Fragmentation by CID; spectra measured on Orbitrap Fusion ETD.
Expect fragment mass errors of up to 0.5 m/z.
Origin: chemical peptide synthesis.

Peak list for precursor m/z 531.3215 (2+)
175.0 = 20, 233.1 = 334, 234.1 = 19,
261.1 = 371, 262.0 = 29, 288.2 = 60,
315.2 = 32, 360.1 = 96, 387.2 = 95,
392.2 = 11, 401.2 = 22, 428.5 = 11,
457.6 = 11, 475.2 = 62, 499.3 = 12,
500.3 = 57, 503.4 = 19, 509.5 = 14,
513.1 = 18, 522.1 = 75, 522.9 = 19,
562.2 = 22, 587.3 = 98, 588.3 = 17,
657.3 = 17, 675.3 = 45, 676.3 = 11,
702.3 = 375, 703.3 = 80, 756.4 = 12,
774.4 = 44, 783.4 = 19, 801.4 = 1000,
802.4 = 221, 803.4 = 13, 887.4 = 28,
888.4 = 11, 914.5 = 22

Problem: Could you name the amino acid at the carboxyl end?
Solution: R, arginine.

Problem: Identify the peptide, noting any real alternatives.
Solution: FLVDSLVLR
Confidence: confident

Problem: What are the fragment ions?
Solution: y(1) 175.0, a(2) 233.1, b(2) 261.1, y(2) 288.2, b(3) 360.1, y(3) 387.2, y(7)++ 401.2, b(4) 475.2, y(4) 500.3, b(5) 562.2, y(5) 587.3, y(5) isotope 588.3, b(6)-H2O 657.3, b(6) 675.3, b(6) isotope 676.3, y(6) 702.3, y(6) isotope 703.3, b(7)-H2O 756.4, b(7) 774.4, y(7) 801.4, y(7) isotope 802.4, b(8) 887.4, b(8) isotope 888.4, y(8) 914.5

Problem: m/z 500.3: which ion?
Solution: That peak, m/z 500.3, is y(4): the last 4 residues (LVLR), charge 1+.

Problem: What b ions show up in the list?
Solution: b2, b3, b4, b5, b6, b7 and b8.

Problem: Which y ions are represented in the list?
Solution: y1, y2, y3, y4, y5, y6, y7 and y8.

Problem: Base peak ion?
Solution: The signal at m/z 801.4 corresponds to y(7), namely the last 7 residues (VDSLVLR), charge 1+.